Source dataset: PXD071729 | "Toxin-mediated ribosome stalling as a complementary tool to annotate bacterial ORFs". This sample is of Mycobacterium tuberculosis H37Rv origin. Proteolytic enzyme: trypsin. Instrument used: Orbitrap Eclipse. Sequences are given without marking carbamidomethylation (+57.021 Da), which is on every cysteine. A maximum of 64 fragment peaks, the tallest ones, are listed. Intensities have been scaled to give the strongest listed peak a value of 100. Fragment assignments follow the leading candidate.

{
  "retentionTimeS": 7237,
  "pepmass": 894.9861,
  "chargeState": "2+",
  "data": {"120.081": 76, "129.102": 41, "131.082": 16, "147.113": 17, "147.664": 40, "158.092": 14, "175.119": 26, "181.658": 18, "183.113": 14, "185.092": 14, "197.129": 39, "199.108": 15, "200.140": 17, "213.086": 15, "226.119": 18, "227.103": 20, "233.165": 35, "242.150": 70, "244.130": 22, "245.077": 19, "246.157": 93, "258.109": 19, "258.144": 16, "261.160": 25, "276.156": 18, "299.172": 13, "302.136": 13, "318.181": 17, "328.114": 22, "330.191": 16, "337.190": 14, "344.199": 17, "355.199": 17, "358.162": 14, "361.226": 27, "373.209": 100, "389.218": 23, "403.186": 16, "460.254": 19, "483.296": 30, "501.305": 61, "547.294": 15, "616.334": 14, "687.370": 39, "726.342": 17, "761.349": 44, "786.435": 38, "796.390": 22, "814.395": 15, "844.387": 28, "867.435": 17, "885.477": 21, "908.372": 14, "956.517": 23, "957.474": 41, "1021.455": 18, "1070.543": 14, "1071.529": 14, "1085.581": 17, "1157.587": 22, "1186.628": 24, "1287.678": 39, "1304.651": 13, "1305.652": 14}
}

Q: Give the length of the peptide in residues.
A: Residue count: 17.

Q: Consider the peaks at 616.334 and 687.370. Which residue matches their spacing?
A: The gap comes to 71.036. The residue that fits is alanine (A), residue mass 71.037.

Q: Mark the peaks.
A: 120.081 (imm(F)); 129.102 (y_1-H2O); 147.113 (y_1); 242.150 (b_3); 258.144 (y_2-H2O); 276.156 (y_2); 302.136 (TEA internal); 318.181 (GLF internal); 355.199 (y_3-H2O); 361.226 (a_4); 373.209 (y_3); 389.218 (b_4); 483.296 (y_4-H2O); 501.305 (y_4); 616.334 (y_5); 687.370 (y_6); 786.435 (y_7); 1085.581 (y_10); 1186.628 (y_11); 1287.678 (y_12)

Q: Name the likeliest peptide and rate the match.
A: AGLFLTTEAVVADKPEK
ID confidence: 0.90